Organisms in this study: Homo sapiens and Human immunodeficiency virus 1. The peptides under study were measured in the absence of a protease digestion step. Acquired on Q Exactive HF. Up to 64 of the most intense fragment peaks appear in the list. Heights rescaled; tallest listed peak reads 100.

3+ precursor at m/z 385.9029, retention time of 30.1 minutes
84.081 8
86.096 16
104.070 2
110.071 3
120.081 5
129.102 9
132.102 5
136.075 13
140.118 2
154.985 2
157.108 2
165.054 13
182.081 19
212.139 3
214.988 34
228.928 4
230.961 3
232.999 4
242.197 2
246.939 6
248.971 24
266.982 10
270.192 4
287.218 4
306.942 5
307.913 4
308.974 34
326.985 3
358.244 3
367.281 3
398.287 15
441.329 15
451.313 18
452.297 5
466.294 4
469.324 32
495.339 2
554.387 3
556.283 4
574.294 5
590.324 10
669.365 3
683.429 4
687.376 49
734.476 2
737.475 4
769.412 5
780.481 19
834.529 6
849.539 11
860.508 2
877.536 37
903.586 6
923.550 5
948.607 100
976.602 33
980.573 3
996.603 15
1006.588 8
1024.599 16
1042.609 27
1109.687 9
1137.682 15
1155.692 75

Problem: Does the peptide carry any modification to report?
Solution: None.

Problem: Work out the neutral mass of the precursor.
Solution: 1154.687 Da [(m/z − 1.00728) × 3].

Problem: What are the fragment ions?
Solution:
y1 132.102
y5 590.324
y6 687.376
b2 270.192
b3 398.287
b4 469.324
b8 923.550
b9 1024.599
y6-H2O 669.365
b4-H2O 451.313
b4-NH3 452.297
b9-H2O 1006.588
a2 242.197
a4 441.329
a9 996.603
precursor 1155.692
int. PSRNT 556.283
Imm-K-NH3 84.081
Imm-L/I 86.096

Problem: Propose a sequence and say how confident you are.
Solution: RIKAPSRNTI
Confidence: near certain

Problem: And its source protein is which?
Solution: Mitogen-activated protein kinase kinase kinase 1 (MAP3K1, Q13233, Homo sapiens), residues 399 to 408.